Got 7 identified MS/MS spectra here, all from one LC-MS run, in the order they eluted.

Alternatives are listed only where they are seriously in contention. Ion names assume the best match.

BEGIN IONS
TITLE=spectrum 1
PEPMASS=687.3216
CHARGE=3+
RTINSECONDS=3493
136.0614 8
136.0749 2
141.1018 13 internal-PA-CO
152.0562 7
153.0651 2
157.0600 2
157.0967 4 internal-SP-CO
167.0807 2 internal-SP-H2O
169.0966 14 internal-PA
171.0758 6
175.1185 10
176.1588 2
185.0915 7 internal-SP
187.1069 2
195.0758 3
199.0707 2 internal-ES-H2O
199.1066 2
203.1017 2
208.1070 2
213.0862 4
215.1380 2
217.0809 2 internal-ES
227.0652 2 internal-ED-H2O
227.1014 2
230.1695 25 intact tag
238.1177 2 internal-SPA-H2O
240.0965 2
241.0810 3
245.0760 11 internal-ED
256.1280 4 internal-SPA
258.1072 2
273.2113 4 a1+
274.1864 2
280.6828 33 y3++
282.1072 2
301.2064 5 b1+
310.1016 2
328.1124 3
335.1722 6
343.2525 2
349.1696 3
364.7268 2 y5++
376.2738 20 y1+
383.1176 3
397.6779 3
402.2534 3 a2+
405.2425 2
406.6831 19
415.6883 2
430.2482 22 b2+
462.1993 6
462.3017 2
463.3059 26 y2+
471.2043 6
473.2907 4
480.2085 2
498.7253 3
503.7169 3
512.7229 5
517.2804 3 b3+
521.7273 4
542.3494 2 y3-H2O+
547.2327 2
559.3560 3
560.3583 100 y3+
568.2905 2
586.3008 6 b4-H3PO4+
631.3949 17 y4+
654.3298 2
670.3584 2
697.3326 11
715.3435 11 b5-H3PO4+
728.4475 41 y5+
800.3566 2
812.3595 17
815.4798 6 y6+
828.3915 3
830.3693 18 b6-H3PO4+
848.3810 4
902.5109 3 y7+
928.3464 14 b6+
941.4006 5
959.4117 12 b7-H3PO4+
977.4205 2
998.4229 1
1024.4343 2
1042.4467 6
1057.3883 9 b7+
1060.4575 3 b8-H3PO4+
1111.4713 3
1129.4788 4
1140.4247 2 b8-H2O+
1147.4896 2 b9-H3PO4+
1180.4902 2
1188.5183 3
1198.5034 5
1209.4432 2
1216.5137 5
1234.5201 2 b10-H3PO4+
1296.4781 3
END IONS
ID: (tmt)-AESS(ph)EDETSSPAPSK(tmt)
Assignment confidence: confident
Competing matches: nothing close

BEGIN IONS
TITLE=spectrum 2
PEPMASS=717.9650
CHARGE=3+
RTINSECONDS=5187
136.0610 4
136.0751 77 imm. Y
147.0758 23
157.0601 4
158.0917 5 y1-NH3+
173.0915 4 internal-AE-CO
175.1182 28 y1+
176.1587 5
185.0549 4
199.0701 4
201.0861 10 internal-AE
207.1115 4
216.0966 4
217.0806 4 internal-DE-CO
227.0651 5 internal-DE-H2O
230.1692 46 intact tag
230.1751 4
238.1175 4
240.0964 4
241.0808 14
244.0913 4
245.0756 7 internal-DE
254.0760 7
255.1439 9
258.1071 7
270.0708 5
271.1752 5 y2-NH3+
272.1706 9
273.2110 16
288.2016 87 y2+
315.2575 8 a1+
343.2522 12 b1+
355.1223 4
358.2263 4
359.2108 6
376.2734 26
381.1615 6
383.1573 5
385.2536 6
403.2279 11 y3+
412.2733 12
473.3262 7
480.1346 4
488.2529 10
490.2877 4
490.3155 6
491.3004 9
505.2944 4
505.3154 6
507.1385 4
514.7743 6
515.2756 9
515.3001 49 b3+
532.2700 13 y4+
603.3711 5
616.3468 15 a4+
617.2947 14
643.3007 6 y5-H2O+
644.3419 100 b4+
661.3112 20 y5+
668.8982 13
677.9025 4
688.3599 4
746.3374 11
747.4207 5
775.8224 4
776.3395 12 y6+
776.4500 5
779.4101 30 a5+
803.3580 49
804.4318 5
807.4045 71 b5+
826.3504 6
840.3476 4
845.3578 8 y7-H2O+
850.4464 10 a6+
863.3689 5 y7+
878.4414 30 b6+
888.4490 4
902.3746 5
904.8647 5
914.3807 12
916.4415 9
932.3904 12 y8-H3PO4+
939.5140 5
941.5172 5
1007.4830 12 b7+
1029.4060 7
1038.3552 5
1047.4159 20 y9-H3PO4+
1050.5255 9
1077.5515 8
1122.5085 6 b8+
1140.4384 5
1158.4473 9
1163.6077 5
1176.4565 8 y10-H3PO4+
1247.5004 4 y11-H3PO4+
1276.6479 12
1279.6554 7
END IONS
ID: (tmt)-IGDEYAEDS(ph)SDEEDIR
Assignment confidence: probable
Competing matches: (tmt)-IGDEYAEDSS(ph)DEEDIR - unlikely
Positional isomers that this scan does not fully resolve.

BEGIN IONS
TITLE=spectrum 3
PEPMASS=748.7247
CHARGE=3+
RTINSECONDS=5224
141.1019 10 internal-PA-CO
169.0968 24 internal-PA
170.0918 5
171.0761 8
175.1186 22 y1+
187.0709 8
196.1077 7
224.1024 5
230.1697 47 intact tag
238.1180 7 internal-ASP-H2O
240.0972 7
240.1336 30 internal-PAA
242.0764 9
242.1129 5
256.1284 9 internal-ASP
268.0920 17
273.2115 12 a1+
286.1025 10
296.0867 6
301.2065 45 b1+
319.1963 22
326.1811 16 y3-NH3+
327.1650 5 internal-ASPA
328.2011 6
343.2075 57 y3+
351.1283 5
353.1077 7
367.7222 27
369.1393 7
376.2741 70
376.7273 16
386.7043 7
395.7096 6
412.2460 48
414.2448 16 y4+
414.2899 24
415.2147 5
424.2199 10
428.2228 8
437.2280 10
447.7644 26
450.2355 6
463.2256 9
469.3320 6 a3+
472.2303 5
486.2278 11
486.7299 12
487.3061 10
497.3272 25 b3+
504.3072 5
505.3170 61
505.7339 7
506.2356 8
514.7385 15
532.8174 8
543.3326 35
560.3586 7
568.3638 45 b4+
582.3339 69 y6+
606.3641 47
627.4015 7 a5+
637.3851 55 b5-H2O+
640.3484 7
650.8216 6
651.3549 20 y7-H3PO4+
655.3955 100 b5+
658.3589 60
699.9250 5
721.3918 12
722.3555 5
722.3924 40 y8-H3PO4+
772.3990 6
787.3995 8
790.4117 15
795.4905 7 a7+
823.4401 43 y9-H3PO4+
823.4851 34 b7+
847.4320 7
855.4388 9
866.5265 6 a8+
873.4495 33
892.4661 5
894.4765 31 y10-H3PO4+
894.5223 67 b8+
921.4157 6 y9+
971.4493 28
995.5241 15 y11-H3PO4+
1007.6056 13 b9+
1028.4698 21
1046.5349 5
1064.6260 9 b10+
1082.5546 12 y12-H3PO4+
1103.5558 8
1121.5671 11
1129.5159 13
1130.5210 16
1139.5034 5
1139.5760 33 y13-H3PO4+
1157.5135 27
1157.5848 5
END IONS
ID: (tmt)-APVASPAALGSTATAS(ph)PAAPAR
Assignment confidence: confident
Competing matches: nothing close

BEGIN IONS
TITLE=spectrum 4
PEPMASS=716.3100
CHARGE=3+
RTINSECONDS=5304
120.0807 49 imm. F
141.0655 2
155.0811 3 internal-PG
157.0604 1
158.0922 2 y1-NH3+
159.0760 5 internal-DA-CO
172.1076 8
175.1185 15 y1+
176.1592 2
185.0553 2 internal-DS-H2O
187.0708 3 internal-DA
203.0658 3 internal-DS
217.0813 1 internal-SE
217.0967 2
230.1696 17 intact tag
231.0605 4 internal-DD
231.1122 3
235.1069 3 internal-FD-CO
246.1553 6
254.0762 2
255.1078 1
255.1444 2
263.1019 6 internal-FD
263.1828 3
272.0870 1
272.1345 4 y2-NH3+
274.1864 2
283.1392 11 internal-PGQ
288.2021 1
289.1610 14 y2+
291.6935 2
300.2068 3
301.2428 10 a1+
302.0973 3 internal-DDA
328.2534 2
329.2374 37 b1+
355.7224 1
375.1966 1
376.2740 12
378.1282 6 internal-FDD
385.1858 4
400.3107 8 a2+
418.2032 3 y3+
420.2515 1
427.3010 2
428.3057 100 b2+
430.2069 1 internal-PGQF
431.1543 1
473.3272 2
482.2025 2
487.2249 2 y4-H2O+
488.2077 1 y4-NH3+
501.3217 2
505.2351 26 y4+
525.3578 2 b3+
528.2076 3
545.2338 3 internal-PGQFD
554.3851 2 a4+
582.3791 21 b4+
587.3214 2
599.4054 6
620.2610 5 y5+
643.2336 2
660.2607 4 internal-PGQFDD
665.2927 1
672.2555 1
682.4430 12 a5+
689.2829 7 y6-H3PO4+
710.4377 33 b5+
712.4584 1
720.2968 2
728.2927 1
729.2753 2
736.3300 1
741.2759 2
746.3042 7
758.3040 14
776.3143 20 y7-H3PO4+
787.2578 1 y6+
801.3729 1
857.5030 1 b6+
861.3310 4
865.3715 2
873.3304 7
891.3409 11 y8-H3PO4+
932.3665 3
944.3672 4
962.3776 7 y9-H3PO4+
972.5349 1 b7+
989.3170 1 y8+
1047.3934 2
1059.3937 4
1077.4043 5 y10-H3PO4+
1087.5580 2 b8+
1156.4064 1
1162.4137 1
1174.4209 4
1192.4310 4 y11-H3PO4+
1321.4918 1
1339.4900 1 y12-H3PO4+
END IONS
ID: (tmt)-VVPGQFDDADSS(ph)DSENR
Assignment confidence: probable
Competing matches: nothing close

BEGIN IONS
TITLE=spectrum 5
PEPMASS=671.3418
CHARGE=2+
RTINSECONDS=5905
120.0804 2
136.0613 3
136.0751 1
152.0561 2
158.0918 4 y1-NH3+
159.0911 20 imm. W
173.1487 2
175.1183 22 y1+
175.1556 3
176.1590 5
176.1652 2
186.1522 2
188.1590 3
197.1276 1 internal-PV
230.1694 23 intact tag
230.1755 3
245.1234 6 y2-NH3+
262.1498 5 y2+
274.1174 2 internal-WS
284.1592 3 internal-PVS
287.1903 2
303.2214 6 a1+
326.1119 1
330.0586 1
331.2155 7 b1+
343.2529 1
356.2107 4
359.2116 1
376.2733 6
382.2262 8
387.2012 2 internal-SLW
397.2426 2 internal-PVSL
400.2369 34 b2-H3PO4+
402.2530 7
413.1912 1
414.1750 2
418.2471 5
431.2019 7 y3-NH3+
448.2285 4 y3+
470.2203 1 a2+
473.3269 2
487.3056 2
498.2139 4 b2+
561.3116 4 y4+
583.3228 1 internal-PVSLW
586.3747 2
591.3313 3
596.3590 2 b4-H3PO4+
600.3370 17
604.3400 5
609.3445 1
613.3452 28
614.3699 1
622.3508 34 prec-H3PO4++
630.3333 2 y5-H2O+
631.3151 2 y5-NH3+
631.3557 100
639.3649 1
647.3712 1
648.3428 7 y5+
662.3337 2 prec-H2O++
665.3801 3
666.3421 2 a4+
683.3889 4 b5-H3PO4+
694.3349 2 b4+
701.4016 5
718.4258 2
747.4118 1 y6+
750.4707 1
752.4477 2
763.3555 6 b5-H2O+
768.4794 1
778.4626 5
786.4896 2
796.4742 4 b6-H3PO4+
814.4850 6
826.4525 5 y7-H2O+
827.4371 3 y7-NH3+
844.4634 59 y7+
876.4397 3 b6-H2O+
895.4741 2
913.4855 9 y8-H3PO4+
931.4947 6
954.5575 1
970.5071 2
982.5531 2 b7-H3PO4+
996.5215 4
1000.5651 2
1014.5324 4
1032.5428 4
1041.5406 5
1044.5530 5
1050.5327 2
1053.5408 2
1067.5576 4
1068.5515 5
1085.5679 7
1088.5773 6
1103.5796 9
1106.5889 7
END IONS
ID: (tmt)-TS(ph)PVSLWSR
Assignment confidence: confident
Competing matches: nothing close

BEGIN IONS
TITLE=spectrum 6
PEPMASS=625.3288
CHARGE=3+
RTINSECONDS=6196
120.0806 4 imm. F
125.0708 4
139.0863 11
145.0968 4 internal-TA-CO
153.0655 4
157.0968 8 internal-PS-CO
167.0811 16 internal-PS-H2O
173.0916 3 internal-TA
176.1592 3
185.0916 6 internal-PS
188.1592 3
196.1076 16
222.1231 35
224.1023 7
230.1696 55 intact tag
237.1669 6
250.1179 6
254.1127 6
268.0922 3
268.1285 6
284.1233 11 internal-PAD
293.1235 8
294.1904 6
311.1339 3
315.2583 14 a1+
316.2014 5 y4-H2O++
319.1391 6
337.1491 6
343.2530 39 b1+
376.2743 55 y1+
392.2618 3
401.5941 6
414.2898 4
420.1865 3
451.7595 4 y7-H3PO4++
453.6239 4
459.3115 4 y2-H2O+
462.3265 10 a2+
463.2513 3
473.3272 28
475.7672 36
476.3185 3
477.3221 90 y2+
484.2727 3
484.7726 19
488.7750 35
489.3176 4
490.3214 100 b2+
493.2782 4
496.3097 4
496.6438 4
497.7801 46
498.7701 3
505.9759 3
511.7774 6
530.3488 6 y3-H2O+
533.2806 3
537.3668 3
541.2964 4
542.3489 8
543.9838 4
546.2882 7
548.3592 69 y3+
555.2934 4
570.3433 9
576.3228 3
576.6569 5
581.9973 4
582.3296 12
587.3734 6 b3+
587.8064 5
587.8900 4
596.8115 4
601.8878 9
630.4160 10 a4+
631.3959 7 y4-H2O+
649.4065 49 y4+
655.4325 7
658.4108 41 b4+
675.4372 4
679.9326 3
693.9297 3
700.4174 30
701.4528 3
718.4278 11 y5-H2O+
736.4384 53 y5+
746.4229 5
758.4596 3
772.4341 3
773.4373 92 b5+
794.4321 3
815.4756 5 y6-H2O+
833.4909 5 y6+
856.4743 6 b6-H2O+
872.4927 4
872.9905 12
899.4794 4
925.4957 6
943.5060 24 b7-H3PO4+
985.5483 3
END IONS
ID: (tmt)-LFPADTS(ph)PSTATK(tmt)
Assignment confidence: probable
Competing matches: nothing close

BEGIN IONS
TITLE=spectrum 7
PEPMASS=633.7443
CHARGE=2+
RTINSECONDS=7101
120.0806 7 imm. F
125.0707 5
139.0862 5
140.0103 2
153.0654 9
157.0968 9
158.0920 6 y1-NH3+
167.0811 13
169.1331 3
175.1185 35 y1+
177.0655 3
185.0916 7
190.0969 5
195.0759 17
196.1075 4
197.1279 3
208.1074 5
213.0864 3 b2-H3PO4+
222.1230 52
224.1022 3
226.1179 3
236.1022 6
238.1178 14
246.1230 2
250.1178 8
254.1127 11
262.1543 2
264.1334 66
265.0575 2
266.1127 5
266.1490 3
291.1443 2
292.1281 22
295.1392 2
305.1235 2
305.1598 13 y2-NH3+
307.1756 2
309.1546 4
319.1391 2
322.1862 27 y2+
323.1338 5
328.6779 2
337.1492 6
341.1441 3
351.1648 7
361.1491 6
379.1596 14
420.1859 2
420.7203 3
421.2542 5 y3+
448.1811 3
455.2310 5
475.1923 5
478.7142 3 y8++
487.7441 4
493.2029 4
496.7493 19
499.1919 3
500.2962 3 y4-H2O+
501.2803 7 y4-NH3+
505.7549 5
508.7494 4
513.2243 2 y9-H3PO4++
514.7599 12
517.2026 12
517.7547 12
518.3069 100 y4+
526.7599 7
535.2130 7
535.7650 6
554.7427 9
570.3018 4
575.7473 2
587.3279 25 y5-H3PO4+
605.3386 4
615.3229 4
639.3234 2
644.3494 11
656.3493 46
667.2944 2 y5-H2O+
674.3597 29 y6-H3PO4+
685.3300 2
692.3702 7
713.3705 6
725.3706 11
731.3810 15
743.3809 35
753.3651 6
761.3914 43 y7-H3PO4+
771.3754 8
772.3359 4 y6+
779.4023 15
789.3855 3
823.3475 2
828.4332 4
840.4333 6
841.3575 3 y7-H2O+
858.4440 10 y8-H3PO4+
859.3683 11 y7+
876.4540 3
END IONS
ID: (ac)-TS(ph)PSSS(ph)PVFR
Assignment confidence: probable
Competing matches: (ac)-TS(ph)PSS(ph)SPVFR - unlikely
Positional isomers that this scan does not fully resolve.

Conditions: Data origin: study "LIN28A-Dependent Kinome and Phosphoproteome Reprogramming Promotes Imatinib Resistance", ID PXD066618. Derived from Homo sapiens. The study compares the proteome and phosphoproteome of the K562 chronic myeloid leukemia cell line with an imatinib-resistant derivative (ImR), cultured with or without imatinib, to find mediators of tyrosine kinase inhibitor resistance. Further TMT plexes compare ImR cells with LIN28A shRNA knockdown against scrambled control, and K562 cells overexpressing LIN28A against empty vector. Each run is a high-pH fraction of one multiplexed TMT-11plex pool, so conditions are mixed within each run. SP3 cleanup, LysC/trypsin digestion, TMT-11plex labelling with pervanadate-treated pTyr booster channel; SH2-superbinder pTyr enrichment then Ti4+-IMAC pSer/pThr enrichment; high-pH reversed-phase fractionation; nanoLC C18 on a Q Exactive Plus in DDA mode. Experimental condition: material: cells; medium: IMDM with GlutaMAX and 10% fetal bovine serum; extract: pSer/pThr phosphopeptides (Ti4+-IMAC). Enzyme: trypsin. Acquisition: HCD on Q Exactive Plus.